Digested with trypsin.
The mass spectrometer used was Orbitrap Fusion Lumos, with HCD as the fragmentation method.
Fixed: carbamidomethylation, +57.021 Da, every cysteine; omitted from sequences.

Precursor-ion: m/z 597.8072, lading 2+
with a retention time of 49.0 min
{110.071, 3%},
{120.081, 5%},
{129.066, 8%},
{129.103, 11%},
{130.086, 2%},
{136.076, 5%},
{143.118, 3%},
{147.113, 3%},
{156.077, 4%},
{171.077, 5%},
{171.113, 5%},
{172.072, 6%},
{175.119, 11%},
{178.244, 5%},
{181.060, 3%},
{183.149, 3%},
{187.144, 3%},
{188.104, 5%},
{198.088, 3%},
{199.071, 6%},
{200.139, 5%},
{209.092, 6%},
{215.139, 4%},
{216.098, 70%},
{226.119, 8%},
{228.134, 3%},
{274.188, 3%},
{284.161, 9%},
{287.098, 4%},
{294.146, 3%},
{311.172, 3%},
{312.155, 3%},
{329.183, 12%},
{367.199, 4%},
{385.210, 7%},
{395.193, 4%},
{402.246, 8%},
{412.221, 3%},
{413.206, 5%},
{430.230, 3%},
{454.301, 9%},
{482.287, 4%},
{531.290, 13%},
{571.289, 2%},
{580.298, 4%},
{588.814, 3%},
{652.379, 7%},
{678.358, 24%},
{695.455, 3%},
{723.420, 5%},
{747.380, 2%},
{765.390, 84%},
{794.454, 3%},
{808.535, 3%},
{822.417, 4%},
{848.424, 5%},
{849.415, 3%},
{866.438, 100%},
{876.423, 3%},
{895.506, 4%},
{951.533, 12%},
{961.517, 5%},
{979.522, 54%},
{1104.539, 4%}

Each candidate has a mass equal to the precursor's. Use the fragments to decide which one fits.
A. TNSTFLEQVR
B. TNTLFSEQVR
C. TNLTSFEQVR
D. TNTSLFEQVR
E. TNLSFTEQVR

C.

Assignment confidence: 99%
Identified fragments: y(7) 866.44, y(6) 765.39, b(2) 216.10, y(8) 979.52, y(5) 678.36, y(4) 531.29, b(3) 329.18, y(1) 175.12, y(3) 402.25, b(2)-NH3 199.07, a(2) 188.10, y(8)-H2O 961.52, Imm-F 120.08, b(4)-NH3 413.21, int. NL-CO 200.14, y(7)-H2O 848.42, int. LT 215.14, b(3)-NH3 312.16, b(3)-H2O 311.17, y(2) 274.19, y(7)-NH3 849.42, int. NL 228.13, int. LT-CO 187.14, b(4)-H2O 412.22, b(4) 430.23, b(2)-H2O 198.09, y(6)-H2O 747.38